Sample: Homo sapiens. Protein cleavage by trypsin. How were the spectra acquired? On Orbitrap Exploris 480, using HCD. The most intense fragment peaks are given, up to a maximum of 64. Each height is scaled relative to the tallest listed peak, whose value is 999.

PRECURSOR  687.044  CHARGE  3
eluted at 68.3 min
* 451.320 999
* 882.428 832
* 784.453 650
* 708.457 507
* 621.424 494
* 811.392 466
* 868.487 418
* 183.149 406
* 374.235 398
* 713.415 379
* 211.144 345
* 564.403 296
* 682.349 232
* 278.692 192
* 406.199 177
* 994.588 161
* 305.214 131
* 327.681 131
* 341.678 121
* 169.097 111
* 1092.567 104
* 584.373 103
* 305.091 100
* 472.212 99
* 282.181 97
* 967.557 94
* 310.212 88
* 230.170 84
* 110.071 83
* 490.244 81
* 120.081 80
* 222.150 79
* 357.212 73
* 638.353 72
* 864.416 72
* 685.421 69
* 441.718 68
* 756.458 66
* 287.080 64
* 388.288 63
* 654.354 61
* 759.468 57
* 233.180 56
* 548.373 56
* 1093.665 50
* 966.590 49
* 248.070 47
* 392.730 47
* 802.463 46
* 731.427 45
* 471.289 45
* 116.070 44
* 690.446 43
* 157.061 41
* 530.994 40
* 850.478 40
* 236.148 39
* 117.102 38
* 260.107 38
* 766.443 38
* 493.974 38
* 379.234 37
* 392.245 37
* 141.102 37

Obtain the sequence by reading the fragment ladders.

Precursor (3+) at m/z 687.044: neutral mass 2058.110 Da.

The y series goes from the C-terminus, and its starting value is water plus a proton (19.018):
y1 451.320: +432.302 = K(+304.21)
y2 564.403: +113.083 = L/I
y3 621.424: +57.021 = G
y4 708.457: +87.033 = S
y5 868.487: +160.030 = C(+57.02)
y6 967.557: +99.070 = V
MH+ - last y ion: 1091.56 = a gap, not read here

b fragments, read from the N-terminus, starting with one proton (1.007):
b1 472.212: +471.205 = S(+79.97) with the terminal +304.21
b3 682.349: +210.137 = a gap (could be L/I + P, in either order)
b4 811.392: +129.043 = E
b5 882.428: +71.036 = A
b7 1092.567: +210.139 = a gap (could be L/I + P, in either order)

These singly charged ions give only part of the sequence: [+304.2071]-S[+79.9663][210.137 Da]EA[210.139 Da]VC[+57.0215]SGLK[+304.2071]. L is written for L/I.

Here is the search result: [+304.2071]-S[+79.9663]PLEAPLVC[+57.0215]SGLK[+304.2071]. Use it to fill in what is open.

- PL: calculated 210.137, observed 210.137
- PL: calculated 210.137, observed 210.139
Total: 2058.108 Da calculated, 2058.110 Da from the precursor.

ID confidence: confident
Marked peaks:
141.102: int. AP-CO
169.097: int. AP
183.149: int. PL-CO
211.144: int. PL
248.070: int. C[+57.0215]S
260.107: int. VC[+57.0215]
282.181: int. APL
287.080: int. C[+57.0215]SG-H2O
305.091: int. C[+57.0215]SG
305.214: intact tag
310.212: int. PLV
451.320: y1
471.289: b2-H3PO4
472.212: b1
564.403: y2
584.373: b3-H3PO4
621.424: y3
654.354: a3
682.349: b3
690.446: y4-H2O
708.457: y4
713.415: b4-H3PO4
784.453: b5-H3PO4
811.392: b4
850.478: y5-H2O
864.416: b5-H2O
868.487: y5
882.428: b5
967.557: y6
994.588: b7-H3PO4
1092.567: b7
1093.665: b8-H3PO4